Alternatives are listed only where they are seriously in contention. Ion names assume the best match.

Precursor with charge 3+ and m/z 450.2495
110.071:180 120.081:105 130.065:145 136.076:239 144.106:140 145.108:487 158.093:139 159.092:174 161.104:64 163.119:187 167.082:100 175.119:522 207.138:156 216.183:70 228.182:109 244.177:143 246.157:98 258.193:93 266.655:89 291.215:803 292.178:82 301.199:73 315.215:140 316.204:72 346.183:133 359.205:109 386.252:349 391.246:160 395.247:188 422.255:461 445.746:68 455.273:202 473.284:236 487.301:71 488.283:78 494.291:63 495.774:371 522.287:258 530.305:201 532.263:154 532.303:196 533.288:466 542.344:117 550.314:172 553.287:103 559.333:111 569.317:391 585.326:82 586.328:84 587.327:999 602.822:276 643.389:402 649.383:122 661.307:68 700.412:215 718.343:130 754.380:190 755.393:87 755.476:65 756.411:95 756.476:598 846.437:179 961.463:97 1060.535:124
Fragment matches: 145.108 -> tag ion, 158.093 -> y1-NH3+, 159.092 -> W immonium, 175.119 -> y1+, 216.183 -> a1+, 244.177 -> b1+, 316.204 -> b3++, 346.183 -> y3+, 359.205 -> b2+, 495.774 -> y6++, 522.287 -> b6-NH3++, 532.263 -> y4+, 553.287 -> y7++, 718.343 -> y5+
Top hit: [iTRAQ4plex]-VDK[iTRAQ4plex]WWGNR
Confidence: firm
Other candidates: none close
Molecular formula: C57[13C]6H93N17[15N]2O14
Monoisotopic mass: 1347.7291 Da
Intensity explained: 22%
Cleavages seen: 6 of 7
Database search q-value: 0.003

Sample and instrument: The sample originates from Mus musculus. Sample details: material: sperm; itraq mix: Cmtm4 knockout and wild type. Digestion enzyme: trypsin. Acquired on Q Exactive.